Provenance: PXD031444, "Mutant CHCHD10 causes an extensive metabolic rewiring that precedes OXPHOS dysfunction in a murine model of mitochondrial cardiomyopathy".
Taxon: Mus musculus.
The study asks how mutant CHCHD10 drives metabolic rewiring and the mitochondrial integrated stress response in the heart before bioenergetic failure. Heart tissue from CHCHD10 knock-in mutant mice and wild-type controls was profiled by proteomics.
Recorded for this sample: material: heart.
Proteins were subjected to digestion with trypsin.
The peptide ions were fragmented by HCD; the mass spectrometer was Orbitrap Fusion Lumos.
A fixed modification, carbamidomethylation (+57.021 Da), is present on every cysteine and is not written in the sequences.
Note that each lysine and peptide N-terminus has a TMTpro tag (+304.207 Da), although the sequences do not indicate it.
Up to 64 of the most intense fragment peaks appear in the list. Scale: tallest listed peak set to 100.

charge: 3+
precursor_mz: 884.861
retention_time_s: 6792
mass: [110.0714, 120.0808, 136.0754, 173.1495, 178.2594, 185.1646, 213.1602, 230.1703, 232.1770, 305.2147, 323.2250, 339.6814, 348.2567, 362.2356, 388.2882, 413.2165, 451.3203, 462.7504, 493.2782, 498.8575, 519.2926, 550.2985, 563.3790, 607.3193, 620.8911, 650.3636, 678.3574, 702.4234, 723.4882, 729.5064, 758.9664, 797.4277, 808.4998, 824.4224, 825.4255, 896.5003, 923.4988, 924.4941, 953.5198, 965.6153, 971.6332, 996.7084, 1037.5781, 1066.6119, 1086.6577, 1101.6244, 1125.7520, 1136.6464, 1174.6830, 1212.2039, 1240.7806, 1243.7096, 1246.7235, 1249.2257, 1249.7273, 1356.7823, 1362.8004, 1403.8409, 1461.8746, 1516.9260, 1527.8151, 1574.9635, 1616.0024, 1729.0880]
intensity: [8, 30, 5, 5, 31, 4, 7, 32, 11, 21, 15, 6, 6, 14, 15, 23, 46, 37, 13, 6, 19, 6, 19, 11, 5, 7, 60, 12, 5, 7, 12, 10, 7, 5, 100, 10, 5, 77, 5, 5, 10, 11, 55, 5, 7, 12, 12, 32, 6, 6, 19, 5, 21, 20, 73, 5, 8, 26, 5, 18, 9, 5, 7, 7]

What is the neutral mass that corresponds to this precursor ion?
With 1.00728 as the proton mass, (m/z − 1.00728) × 3 = 2651.561 Da.

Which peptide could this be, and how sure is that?
GMGGAFVLVLYDEIKK (99%)

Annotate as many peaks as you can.
451.3203 = y1, 996.7084 = y3, 498.8575 = y3^2, 1125.7520 = y4, 563.3790 = y4^2, 1240.7806 = y5, 620.8911 = y5^2, 1403.8409 = y6, 702.4234 = y6^2, 1516.9260 = y7, 758.9664 = y7^2, 1616.0024 = y8, 808.4998 = y8^2, 1729.0880 = y9, 362.2356 = b1, 493.2782 = b2, 550.2985 = b3, 607.3193 = b4, 678.3574 = b5, 825.4255 = b6, 924.4941 = b7, 1037.5781 = b8, 1136.6464 = b9, 1249.7273 = b10, 1527.8151 = b12, 1101.6244 = b15^2, 650.3636 = a5, 797.4277 = a6, 896.5003 = a7, 185.1646 = VL-28 internal, 213.1602 = VL internal, 120.0808 = imm(F), 136.0754 = imm(Y), 305.2147 = intact tag

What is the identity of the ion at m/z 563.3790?
The ion observed at m/z 563.3790 is y4^2. It represents the last 4 residues (EIKK), charge 2+.